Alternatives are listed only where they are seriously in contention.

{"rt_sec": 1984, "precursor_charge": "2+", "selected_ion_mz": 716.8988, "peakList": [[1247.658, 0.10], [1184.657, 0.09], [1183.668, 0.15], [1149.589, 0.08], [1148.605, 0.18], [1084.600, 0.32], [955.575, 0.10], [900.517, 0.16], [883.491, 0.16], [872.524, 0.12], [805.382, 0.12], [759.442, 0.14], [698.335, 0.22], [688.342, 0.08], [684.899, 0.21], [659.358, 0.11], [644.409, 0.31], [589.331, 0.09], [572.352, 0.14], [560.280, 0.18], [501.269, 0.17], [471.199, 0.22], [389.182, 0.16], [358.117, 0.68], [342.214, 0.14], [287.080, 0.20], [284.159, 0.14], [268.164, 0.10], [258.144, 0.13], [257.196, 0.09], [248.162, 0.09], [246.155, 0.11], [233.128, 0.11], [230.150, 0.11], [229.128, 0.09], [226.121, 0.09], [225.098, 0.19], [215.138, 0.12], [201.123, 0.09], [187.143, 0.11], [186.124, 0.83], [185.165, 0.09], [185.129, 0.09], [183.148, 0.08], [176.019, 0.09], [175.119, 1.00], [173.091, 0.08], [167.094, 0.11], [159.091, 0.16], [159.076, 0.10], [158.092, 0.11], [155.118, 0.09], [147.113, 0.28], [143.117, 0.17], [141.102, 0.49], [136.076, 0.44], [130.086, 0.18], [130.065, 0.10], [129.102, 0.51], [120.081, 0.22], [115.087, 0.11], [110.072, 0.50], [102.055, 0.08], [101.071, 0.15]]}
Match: K[Carbamidomethyl]VEM[Oxidation]LDGVTIVR (50%); [Carbamidomethyl]-KVEM[Oxidation]LDGVTIVR (35%)
These differ only in where the modification sits.
Neutral mass: 1431.783 Da
Ion assignments, taking the likeliest candidate: Imm-E = 102.055; y1-NH3 = 158.092; y1 = 175.119; a2 = 257.196; b2-NH3 = 268.164; y9-H2O++ = 501.269; y6 = 644.409; prec-CH4SO++ = 684.899; y7 = 759.442; y8 = 872.524; y10-CH4SO = 1084.600; y10 = 1148.605; y11-CH4SO = 1183.668; y11 = 1247.658

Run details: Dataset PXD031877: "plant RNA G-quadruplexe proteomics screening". Organism of origin: Arabidopsis thaliana. Proteomics screen to find RNA G-quadruplex (rG4) binding proteins in Arabidopsis thaliana. Biotinylated rG4 bait or single-stranded RNA (for comparison) was used to pull down proteins from seedling lysate, with two biological repeats per bait. Biotin-RNA bound to streptavidin beads, pull-down from 7-day-old seedling lysate, elution by boiling in SDS loading buffer, SDS-PAGE, LC-MS/MS (Q Exactive HF-X), spectral counting. Conditions of this sample: material: 7-day-old seedling lysate. Enzyme used for proteolysis: trypsin. Instrument for these spectra: Q Exactive HF-X.